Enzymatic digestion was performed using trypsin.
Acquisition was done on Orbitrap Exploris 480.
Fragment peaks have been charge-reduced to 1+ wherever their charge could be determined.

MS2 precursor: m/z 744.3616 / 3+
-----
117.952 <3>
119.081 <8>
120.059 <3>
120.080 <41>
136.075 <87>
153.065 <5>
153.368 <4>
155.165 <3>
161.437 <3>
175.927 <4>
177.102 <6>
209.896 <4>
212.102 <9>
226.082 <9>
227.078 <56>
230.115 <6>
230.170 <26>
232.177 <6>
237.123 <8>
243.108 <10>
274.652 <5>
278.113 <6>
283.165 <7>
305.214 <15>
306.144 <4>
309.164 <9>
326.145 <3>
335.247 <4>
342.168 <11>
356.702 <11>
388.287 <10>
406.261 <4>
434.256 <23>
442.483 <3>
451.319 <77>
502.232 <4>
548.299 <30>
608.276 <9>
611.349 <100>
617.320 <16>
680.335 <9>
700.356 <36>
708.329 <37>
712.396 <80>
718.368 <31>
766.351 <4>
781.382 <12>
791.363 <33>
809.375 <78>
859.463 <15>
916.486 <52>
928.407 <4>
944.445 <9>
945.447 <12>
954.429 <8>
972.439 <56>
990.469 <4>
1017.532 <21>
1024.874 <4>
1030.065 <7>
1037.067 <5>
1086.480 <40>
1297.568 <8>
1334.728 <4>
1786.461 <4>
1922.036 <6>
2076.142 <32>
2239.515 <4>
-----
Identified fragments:
y1	451.319
y2	611.349
y3	712.396
y3^2+	356.702
y4	859.463
y5	916.486
y6	1017.532
b1	434.256
b2	548.299
b3	708.329
b4	809.375
b5	972.439
b6	1086.480
b4-H2O	791.363
b5-H2O	954.429
b8-H2O	1297.568
a1	406.261
a3	680.335
a4	781.382
a5	944.445
internal-QT-H2O	212.102
internal-QT	230.115
internal-NQ	243.108
internal-YN	278.113
internal-TGF	306.144
imm(F)	120.080
imm(Y)	136.075
cleaved tag	305.214
ID: (+304.21)-ENC(+57.02)TYNQTGFTC(+57.02)K(+304.21)
How sure: confident
Modified residues: a TMTpro tag on the N-terminus, carbamidomethylation on C3, carbamidomethylation on C12 and a TMTpro tag on K13; Calculated monoisotopic mass: 2230.0644 Da; Mass error: -0.6 ppm; Bond coverage: 12 of 12; Neutral mass: 2230.063 Da; Order not fixed by the main ion series: none